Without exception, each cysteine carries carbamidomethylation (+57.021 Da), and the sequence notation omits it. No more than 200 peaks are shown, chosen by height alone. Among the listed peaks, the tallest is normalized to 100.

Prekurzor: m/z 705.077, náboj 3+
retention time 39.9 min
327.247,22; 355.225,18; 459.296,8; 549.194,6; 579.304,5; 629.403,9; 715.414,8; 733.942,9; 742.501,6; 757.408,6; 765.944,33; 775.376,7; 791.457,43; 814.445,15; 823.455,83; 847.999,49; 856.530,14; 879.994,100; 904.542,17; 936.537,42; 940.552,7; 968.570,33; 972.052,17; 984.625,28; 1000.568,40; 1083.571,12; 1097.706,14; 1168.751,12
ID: LGALLDTM(ox)NALKNLGLNVVK
Confidence in the match: 99%
Other contenders: -
Molecular formula: C93H165N25O28S
Calculated mass: 2112.1977 Da
Intensity explained: 86%
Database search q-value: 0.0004
Organism: Arabidopsis thaliana
Measured neutral mass: 2112.209 Da
Peak assignments: y4 = 459.296, y6 = 629.403, y13^2+ = 715.414, y14-64^2+ = 733.942, y14^2+ = 765.944, y15-64^2+ = 791.457, y15-18^2+ = 814.445, y15^2+ = 823.455, y16-64^2+ = 847.999, y8 = 856.530, y16^2+ = 879.994, y17-64^2+ = 904.542, y17^2+ = 936.537, y19-64^2+ = 968.570, y18^2+ = 972.052, y9 = 984.625, y19^2+ = 1000.568, y10 = 1097.706, y11 = 1168.751

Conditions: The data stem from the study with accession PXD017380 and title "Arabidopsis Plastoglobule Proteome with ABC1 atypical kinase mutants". Sample from Arabidopsis thaliana. The sample: strain: Col-0; time: 2.5 weeks growth; medium: soil, 16 hour photoperiod. Enzyme: trypsin. Analysis was carried out on Q Exactive.